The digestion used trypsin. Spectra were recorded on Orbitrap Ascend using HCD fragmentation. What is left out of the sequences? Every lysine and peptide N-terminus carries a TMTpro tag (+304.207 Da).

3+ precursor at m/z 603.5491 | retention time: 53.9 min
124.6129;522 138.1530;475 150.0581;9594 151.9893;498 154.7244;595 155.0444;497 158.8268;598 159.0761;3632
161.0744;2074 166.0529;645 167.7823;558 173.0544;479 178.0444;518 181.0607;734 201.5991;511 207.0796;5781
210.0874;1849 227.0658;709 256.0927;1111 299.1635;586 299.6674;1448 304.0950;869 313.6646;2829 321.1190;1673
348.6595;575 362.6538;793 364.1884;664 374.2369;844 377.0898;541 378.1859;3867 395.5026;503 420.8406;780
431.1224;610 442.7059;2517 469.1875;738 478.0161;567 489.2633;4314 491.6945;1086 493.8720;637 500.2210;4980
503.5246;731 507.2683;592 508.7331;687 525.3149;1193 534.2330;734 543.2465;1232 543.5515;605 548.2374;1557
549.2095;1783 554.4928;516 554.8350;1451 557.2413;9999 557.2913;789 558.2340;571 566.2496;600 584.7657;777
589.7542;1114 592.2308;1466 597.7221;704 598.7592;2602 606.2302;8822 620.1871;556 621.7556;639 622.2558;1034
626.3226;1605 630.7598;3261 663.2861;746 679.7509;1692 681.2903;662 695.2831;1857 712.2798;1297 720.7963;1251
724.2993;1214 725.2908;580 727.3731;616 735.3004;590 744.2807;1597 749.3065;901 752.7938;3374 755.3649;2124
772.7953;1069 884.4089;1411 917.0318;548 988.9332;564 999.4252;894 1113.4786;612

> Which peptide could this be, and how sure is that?
S(ph)DHEEDNM(ox)EDGM (99%)

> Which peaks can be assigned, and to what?
m/z 150.0581: y1
m/z 207.0796: y2
m/z 724.2993: b3
m/z 362.6538: b3^2+
m/z 491.6945: b5^2+
m/z 549.2095: b6^2+
m/z 606.2302: b7^2+
m/z 679.7509: b8^2+
m/z 304.0950: y3-H2O
m/z 489.2633: b2-H3PO4
m/z 626.3226: b3-H3PO4
m/z 313.6646: b3-H3PO4^2+
m/z 755.3649: b4-H3PO4
m/z 378.1859: b4-H3PO4^2+
m/z 884.4089: b5-H3PO4
m/z 442.7059: b5-H3PO4^2+
m/z 999.4252: b6-H3PO4
m/z 500.2210: b6-H3PO4^2+
m/z 1113.4786: b7-H3PO4
m/z 557.2413: b7-H3PO4^2+
m/z 597.7221: b7-NH3^2+
m/z 630.7598: b8-H3PO4^2+
m/z 695.2831: b9-H3PO4^2+
m/z 752.7938: b10-H3PO4^2+
m/z 173.0544: internal DG